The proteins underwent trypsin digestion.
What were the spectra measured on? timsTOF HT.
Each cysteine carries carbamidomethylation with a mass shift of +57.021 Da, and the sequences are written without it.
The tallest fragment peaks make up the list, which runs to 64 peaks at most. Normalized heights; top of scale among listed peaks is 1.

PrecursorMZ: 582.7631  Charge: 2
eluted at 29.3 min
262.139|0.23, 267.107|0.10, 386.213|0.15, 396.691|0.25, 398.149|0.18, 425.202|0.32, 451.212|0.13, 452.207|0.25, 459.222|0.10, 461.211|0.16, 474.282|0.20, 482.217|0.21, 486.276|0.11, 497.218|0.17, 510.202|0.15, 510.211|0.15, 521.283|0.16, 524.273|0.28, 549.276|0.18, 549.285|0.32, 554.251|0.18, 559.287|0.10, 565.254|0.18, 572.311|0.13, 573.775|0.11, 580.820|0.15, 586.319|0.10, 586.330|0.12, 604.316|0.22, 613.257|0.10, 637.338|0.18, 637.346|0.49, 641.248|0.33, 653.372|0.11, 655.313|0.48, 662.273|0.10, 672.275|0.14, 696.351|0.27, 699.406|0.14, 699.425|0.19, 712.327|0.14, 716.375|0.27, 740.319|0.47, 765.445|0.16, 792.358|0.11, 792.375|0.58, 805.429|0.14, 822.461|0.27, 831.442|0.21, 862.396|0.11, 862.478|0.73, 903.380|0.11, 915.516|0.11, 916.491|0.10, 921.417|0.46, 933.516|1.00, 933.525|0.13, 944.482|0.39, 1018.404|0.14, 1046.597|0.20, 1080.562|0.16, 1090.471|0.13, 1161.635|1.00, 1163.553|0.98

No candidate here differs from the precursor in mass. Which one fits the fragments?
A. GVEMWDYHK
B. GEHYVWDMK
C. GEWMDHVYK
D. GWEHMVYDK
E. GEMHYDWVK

Choice D, GWEHMVYDK.

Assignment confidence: 99%
Fragment matches: 262.139 (y2); 425.202 (y3); 524.273 (y4); 655.313 (y5); 792.375 (y6); 396.691 (y6(2+)); 921.417 (y7); 461.211 (y7(2+)); 554.251 (y8(2+)); 510.211 (b4); 641.248 (b5); 740.319 (b6); 903.380 (b7); 1018.404 (b8); 452.207 (y7-H2O(2+)); 1090.471 (y8-NH3); 482.217 (a4); 613.257 (a5); 712.327 (a6); 398.149 (int(EHM)); 497.218 (int(EHMV))